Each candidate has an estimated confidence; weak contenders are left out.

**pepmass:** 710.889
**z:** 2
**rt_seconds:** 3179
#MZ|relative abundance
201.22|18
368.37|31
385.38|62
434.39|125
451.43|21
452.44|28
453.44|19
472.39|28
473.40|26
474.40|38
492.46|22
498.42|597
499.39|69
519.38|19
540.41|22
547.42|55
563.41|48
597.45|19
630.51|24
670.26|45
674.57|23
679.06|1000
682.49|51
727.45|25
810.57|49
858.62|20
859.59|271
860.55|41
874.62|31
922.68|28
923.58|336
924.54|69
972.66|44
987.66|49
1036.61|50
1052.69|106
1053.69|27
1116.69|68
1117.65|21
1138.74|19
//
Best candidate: [iTRAQ8plex]-EIM[Oxidation]NDIPIR, probability 99%
Molecular formula: C54[13C]7H105N16[15N]O19S | Intensity explained: 44% | Bond coverage: 5 of 8 | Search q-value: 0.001 | Protein: mRNA (2'-O-methyladenosine-N(6)-)-methyltransferase (Pcif1, A6JXC6) | Position in protein: 265-273 | Order not shown by the fragments: N4-D5, P7-R9
Labelled peaks:
368.37 y(3)-17
385.38 y(3)
434.39 b(1)
498.42 y(4)
499.39 y(4) isotope
519.38 a(2)
547.42 b(2)
727.45 y(6)
874.62 y(7)
923.58 b(5)
924.54 b(5) isotope
987.66 y(8)
1036.61 b(6)
1116.69 b(7)-17
1117.65 b(7)-17 isotope

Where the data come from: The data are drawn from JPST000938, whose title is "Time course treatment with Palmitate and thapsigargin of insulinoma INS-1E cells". The sample was prepared from Rattus rattus. Sample conditions: material: INS-1E insulinoma cells; strain: INS-1E. Protein cleavage by trypsin. The measurements used LTQ Orbitrap Velos as the mass spectrometer and CID for fragmentation. Fragment tolerance: 0.5 m/z.